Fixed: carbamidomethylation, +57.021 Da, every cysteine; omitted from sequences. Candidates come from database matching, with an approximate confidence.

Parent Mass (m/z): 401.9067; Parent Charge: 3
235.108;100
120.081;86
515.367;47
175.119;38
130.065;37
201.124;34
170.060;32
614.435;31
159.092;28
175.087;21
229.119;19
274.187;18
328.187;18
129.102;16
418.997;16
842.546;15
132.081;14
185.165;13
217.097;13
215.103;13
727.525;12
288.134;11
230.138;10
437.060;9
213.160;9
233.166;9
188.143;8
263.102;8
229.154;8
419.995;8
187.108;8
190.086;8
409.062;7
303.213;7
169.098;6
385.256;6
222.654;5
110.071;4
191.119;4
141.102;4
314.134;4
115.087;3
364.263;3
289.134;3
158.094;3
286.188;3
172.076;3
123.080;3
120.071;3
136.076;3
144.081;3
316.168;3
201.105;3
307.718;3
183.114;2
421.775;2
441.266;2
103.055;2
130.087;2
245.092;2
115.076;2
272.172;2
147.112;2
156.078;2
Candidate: DFVDLVLVKR
How sure: 99%
Other possibilities: n/a
Mods: none | Molecular formula: C56H94N14O15 | Precursor mass error: -3.3 ppm | Species: Homo sapiens | Neutral mass: 1202.698 Da
Matched peaks: y1 = 175.119 | y2 = 303.213 | y4 = 515.367 | y5 = 614.435 | y5 2+ = 307.718 | y6 = 727.525 | y6 2+ = 364.263 | y7 = 842.546 | y7 2+ = 421.775 | b2 = 263.102 | y1-NH3 = 158.094 | y2-NH3 = 286.188 | y3-NH3 = 385.256 | b2-H2O = 245.092 | a2 = 235.108 | internal LV-CO = 185.165 | internal VD-CO = 187.108 | internal DL-CO = 201.124 | internal LV = 213.160 | internal VD = 215.103 | internal DL = 229.119 | internal VDL = 328.187 | Imm-F = 120.081

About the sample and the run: Organism of origin: Homo sapiens. The sample: material: colon tissue; method: LC-MS/MS, Q Exactive HF. Protease: trypsin. Tandem mass spectra were obtained by HCD.